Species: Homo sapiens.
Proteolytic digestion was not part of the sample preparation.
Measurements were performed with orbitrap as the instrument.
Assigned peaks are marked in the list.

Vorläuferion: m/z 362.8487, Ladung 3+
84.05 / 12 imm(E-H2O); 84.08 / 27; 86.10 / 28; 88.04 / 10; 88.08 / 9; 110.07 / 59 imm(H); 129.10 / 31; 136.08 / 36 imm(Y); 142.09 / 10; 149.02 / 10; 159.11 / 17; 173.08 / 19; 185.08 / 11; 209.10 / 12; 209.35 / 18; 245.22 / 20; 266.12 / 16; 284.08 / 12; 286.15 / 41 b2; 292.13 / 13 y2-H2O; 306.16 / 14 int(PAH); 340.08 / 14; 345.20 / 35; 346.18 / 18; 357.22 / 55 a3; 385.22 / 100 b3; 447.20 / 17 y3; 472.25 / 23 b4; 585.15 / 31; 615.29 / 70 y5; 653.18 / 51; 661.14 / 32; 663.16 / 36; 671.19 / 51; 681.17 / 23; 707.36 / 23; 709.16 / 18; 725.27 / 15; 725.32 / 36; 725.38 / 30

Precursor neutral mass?
Using (m/z − 1.00728) × 3, the mass is 1085.524 Da.

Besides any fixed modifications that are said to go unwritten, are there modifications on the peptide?
No, nothing to report.

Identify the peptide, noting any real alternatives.
1. REVSPAHQY (99%)